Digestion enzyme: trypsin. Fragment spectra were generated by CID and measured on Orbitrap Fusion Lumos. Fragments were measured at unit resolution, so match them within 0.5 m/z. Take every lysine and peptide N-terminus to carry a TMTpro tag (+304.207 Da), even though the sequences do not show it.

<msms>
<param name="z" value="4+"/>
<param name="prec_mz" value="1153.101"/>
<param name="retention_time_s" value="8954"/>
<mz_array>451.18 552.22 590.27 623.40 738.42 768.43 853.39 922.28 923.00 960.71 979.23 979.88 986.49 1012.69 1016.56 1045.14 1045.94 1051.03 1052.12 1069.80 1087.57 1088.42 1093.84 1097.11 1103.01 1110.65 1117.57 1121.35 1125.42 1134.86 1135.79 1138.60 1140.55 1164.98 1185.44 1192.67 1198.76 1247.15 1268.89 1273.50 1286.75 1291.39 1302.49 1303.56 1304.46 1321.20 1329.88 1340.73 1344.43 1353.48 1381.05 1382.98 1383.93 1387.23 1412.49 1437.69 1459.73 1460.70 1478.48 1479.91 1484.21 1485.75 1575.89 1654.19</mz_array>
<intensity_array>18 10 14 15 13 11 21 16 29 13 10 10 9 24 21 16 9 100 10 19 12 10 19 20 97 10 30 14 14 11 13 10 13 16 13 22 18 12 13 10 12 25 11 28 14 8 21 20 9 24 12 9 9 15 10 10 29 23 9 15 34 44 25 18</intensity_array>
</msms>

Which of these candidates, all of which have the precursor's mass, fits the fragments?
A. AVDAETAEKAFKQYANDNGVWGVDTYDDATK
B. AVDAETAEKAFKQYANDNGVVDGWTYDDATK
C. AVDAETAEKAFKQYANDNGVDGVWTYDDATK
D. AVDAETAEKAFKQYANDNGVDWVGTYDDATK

Select C (AVDAETAEKAFKQYANDNGVDGVWTYDDATK). In terms of matched b and y ions, the counts are 27 for A, 30 for B, 33 for C and 29 for D.

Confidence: near certain
Ion assignments: 451.18 y1, 552.22 y2, 590.27 b3, 623.40 y3, 738.42 y4, 853.39 y5, 1016.56 y6, 1051.03 b21^3+, 1087.57 b12^2+, 1103.01 b23^3+, 1117.57 y7, 1268.89 b15^2+, 1303.56 y8, 1304.46 y8 isotope, 1459.73 y10, 1460.70 y10 isotope, 1575.89 b21^2+, 1654.19 b23^2+